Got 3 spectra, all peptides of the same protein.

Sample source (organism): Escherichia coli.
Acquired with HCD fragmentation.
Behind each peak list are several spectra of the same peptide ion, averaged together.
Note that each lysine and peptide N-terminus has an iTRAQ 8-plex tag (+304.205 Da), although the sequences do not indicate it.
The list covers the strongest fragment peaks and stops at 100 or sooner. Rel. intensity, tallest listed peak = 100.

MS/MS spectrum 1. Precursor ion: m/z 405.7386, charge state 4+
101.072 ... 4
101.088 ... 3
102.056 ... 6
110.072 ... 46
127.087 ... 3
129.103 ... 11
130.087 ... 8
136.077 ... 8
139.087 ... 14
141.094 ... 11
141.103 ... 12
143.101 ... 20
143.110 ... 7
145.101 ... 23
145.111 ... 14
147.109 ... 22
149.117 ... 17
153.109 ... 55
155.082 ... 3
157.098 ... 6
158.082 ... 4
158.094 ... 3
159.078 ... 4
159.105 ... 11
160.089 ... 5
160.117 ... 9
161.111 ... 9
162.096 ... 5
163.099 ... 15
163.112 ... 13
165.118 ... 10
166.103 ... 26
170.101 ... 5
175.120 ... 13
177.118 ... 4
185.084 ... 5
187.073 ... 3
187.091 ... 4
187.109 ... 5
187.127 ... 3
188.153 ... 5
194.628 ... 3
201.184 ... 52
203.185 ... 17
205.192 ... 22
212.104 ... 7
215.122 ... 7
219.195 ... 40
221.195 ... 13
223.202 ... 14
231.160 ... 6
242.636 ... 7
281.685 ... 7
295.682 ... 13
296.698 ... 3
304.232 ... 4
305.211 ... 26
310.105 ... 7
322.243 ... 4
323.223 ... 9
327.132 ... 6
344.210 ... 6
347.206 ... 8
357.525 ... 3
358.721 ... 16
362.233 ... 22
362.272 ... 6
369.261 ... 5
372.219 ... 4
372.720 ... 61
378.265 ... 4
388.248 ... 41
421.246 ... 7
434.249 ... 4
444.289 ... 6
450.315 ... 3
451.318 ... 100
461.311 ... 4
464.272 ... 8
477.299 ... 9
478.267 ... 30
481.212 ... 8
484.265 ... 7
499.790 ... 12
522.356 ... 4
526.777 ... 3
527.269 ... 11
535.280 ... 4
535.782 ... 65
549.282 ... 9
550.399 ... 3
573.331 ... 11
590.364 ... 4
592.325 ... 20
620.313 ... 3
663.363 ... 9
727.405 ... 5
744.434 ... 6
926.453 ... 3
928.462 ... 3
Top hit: REPGPNDVK [secure]
Matched peaks:
* 451.32 = y(1)+
* 461.31 = b(1)+
* 231.16 = b(1)++
* 590.36 = b(2)+
* 295.68 = b(2)++
* 344.21 = b(3)++
* 744.43 = b(4)+
* 372.72 = b(4)++
* 421.25 = b(5)++
* 478.27 = b(6)++
* 535.78 = b(7)++
* 573.33 = b(2)-NH3+
* 727.41 = b(4)-NH3+
* 526.78 = b(7)-H2O++
* 527.27 = b(7)-NH3++
* 327.13 = int PND
* 481.21 = int PGPND
* 102.06 = imm. E
* 305.21 = intact tag

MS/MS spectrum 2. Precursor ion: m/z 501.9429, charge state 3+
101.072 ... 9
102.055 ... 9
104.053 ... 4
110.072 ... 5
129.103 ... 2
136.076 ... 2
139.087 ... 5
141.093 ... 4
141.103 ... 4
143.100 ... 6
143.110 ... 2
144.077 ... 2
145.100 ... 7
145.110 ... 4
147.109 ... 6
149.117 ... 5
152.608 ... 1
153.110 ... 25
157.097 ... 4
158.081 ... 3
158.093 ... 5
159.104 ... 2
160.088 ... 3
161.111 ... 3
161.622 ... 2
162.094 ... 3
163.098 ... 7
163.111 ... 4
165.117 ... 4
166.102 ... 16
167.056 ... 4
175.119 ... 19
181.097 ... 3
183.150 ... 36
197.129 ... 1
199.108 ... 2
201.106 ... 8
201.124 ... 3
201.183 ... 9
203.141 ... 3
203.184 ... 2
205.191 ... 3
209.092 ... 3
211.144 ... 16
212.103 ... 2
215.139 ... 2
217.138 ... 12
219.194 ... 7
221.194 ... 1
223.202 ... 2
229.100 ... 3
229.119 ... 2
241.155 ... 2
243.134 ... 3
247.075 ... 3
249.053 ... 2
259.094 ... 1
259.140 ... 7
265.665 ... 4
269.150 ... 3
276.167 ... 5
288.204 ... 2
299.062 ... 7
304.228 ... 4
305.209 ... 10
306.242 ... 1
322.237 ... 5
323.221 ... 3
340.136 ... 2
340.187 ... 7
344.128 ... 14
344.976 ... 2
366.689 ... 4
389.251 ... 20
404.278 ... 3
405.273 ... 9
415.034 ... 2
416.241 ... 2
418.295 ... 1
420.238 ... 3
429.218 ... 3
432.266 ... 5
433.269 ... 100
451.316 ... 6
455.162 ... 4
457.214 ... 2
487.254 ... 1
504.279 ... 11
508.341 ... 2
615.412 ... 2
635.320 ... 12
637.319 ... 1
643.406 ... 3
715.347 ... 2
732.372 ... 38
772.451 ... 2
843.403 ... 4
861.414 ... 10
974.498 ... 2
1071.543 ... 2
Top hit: QPLEPMDITR [secure]
Matched peaks:
* 175.12 = y(1)+
* 276.17 = y(2)+
* 389.25 = y(3)+
* 504.28 = y(4)+
* 635.32 = y(5)+
* 732.37 = y(6)+
* 366.69 = y(6)++
* 861.41 = y(7)+
* 974.50 = y(8)+
* 1071.54 = y(9)+
* 433.27 = b(1)+
* 643.41 = b(3)+
* 772.45 = b(4)+
* 158.09 = y(1)-NH3+
* 259.14 = y(2)-NH3+
* 487.25 = y(4)-NH3+
* 715.35 = y(6)-NH3+
* 843.40 = y(7)-H2O+
* 405.27 = a(1)+
* 615.41 = a(3)+
* 183.15 = int PL-CO
* 197.13 = int IT-H2O
* 201.11 = int PM-CO
* 201.12 = int DI-CO
* 211.14 = int PL
* 215.14 = int IT
* 229.10 = int PM
* 229.12 = int DI
* 243.13 = int LE
* 247.08 = int MD
* 340.19 = int PLE
* 344.13 = int PMD
* 457.21 = int PMDI
* 101.07 = imm. Q
* 102.06 = imm. E
* 104.05 = imm. M
* 305.21 = intact tag

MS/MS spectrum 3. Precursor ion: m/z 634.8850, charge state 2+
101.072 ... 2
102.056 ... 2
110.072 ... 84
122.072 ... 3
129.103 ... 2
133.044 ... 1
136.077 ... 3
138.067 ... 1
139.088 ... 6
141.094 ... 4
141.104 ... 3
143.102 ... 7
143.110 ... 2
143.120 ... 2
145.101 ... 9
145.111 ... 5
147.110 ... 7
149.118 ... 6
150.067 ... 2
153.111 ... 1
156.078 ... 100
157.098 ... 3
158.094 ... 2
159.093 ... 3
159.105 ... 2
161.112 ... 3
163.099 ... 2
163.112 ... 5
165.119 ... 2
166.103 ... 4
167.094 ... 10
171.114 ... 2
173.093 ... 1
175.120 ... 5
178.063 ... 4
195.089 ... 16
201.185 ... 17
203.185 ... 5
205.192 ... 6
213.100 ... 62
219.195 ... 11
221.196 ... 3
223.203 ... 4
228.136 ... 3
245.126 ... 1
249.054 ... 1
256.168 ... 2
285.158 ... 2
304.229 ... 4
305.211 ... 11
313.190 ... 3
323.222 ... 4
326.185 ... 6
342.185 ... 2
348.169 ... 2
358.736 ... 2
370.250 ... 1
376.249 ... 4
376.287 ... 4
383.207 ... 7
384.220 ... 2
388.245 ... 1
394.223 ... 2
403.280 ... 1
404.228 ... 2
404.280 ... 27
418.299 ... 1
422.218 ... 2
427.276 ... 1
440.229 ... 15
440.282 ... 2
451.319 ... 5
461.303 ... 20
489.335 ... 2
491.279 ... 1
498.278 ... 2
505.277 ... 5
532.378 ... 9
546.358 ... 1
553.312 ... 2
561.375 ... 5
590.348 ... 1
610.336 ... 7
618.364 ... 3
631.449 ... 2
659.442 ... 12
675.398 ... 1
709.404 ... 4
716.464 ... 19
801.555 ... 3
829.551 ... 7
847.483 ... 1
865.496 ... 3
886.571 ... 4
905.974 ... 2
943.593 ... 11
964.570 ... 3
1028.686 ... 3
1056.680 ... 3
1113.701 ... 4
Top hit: VGVVGIGGLGH [secure]
Matched peaks:
* 156.08 = y(1)+
* 213.10 = y(2)+
* 326.19 = y(3)+
* 383.21 = y(4)+
* 440.23 = y(5)+
* 553.31 = y(6)+
* 610.34 = y(7)+
* 709.40 = y(8)+
* 865.50 = y(10)+
* 404.28 = b(1)+
* 461.30 = b(2)+
* 659.44 = b(4)+
* 716.46 = b(5)+
* 829.55 = b(6)+
* 886.57 = b(7)+
* 943.59 = b(8)+
* 1056.68 = b(9)+
* 1113.70 = b(10)+
* 138.07 = y(1)-H2O+
* 195.09 = y(2)-H2O+
* 376.29 = a(1)+
* 532.38 = a(3)+
* 631.45 = a(4)+
* 801.56 = a(6)+
* 1028.69 = a(9)+
* 129.10 = int GV-CO
* 143.12 = int GI-CO
* 157.10 = int GV
* 171.11 = int GI
* 228.14 = int GIG
* 256.17 = int GVV
* 285.16 = int GIGG
* 313.19 = int GVVG
* 110.07 = imm. H
* 305.21 = intact tag

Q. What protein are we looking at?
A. Aldehyde reductase YahK (yahK, P75691).

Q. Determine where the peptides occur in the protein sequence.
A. QPLEPMDITR (13-22), REPGPNDVK (23-31), VGVVGIGGLGH (178-188).

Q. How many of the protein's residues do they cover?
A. Of 349 residues, they cover 30 (9%).